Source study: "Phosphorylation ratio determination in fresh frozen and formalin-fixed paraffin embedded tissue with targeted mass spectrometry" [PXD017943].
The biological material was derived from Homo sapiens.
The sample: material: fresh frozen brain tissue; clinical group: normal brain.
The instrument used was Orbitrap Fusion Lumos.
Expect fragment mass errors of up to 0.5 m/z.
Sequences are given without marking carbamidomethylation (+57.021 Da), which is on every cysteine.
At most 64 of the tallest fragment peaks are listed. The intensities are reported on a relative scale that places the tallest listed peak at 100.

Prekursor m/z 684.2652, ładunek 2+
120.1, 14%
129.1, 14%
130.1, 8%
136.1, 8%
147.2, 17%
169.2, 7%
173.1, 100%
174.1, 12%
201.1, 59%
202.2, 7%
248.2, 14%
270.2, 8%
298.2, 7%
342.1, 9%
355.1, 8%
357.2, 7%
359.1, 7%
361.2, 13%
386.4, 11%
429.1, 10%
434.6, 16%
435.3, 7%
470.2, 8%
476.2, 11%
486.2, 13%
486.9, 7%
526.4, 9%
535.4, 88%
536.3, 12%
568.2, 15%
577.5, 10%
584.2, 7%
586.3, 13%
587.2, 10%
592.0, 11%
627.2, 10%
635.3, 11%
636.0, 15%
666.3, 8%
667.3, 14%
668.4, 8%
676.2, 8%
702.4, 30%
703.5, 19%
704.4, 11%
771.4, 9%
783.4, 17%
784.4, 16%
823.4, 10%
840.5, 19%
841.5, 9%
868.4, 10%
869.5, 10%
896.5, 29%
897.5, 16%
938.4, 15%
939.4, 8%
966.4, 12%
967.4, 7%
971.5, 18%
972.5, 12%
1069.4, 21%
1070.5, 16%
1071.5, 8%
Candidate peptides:
1. SLMS(ph)S(ph)PEDLTK (prob. 99%)
PTMs: phosphorylation on S4 and phosphorylation on S5; Monoisotopic mass: 1366.5129 Da; Error: +2.2 ppm; Share of listed intensity explained: 50%; Bonds covered: 7 of 10; Protein: Microtubule-associated protein 1B (MAP1B, P46821); Position in protein: 828-838; Protein's organism: Homo sapiens; Order taken from the database: S1-L2, M3-S4, P6-E7
Peak identities:
173.1 → a2+
535.4 → y9-H3PO4++
201.1 → b2+
702.4 → y6+
1069.4 → y9-H3PO4+
147.2 → y1+
1070.5 → y9-H3PO4+ M+1
568.2 → b5-H3PO4+
938.4 → y8-H3PO4+
248.2 → y2+
129.1 → y1-H2O+
361.2 → y3+
635.3 → prec-H3PO4++
592.0 → y10-H3PO4++
386.4 → y7-H3PO4++
476.2 → y4+
771.4 → y7-H3PO4+
939.4 → y8-H3PO4+ M+1
666.3 → b5+
435.3 → y7++
584.2 → y9++